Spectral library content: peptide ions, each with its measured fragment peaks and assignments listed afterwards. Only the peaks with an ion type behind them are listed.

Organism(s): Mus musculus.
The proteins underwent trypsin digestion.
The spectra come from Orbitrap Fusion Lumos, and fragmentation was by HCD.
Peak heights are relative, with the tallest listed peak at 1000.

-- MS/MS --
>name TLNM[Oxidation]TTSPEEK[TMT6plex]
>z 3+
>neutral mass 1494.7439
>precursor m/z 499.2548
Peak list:
- 157.097   43 <internal SP-CO>
- 167.081   24 <internal SP-H2O>
- 185.092   68 <internal SP>
- 187.144   457 <a2>
- 199.108   219 <internal PE-CO>
- 215.139   92 <b2>
- 227.103   174 <internal PE>
- 228.134   26 <internal LN>
- 230.170   182 <intact tag>
- 231.080   21 <internal M[Oxidation]T-H2O>
- 244.157   42 <y2-H2O^2>
- 249.090   32 <internal M[Oxidation]T>
- 262.086   230 <internal NM[Oxidation]>
- 311.172   20 <b3-H2O>
- 329.182   86 <b3>
- 345.123   71 <internal NM[Oxidation]T-H2O>
- 356.145   33 <internal PEE>
- 357.205   99 <y4-H2O^2>
- 363.134   65 <internal NM[Oxidation]T>
- 366.211   246 <y4^2>
- 376.276   609 <y1>
- 476.217   73 <b4>
- 487.308   161 <y2-H2O>
- 505.318   1000 <y2>
- 559.254   40 <b5-H2O>
- 616.350   350 <y3-H2O>
- 634.361   806 <y3>
- 713.403   22 <y4-H2O>
- 731.413   395 <y4>
- 747.333   21 <b7-H2O>
- 818.445   77 <y5>
- 919.491   24 <y6>
Reliability: 99%